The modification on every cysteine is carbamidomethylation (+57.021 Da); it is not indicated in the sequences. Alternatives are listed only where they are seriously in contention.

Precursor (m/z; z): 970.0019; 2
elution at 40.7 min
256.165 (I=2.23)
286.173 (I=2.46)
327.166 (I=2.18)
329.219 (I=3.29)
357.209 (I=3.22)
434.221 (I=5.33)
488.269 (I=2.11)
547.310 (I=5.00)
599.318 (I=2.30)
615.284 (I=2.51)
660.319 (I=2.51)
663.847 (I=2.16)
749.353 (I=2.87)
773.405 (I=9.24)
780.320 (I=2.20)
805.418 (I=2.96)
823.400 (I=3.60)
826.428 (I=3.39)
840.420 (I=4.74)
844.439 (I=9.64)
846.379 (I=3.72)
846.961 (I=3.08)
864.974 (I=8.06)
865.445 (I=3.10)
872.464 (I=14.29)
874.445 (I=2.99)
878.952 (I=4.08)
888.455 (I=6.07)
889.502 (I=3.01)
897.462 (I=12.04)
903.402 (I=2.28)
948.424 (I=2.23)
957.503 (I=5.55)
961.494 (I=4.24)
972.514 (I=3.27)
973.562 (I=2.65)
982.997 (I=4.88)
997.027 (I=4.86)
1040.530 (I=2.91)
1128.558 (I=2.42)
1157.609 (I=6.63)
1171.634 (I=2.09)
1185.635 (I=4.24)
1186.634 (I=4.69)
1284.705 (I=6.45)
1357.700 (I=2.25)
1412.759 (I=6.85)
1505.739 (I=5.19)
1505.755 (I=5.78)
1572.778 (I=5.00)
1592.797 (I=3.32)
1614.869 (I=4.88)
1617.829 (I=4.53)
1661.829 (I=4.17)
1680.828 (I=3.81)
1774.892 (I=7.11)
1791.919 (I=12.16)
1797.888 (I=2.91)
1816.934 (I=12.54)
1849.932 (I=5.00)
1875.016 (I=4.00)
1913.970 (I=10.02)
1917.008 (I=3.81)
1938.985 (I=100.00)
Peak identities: 434.22 [y5] | 547.31 [y6 +I] | 889.50 [y9 +KVD] | 357.21 [b4] | 749.35 [b8] | 1505.76 [b15] | 1592.80 [b16 +S] | 840.42 [b17(2+) +S] | 1849.93 [b19 +IG] | 872.46 [y9-17] | 1661.83 [b17-18] | 1774.89 [b18-18] | 888.46 [b18-17(2+)] | 329.22 [a4] | 961.49 [precursor-17(2+)] | 1938.99 [precursor]
Putative peptide: VGLSSTM[Oxidation]GPGFKVDISSIGA
Probability: 90%
Formula: C84H139N21O29S | Theoretical neutral mass: 1937.9768 Da | Intensity explained: 45% | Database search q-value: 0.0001 | Protein match: Large ribosomal subunit protein uL1 (rplA, B8H0P3) | Residues: 210-229 | Protein's organism: Caulobacter vibrioides | Neutral mass: 1937.989 Da | Residues whose order the peaks leave open: V1-S4, S5-G8, P9-F11, K12-D14, I18-G19

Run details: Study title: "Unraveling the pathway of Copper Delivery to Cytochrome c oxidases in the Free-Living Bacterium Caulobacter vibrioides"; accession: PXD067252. The specimen is from Caulobacter vibrioides NA1000. Sample conditions: strain: NA1000; material: whole cells. The protease here was trypsin. The experiment used timsTOF Pro as its mass spectrometer.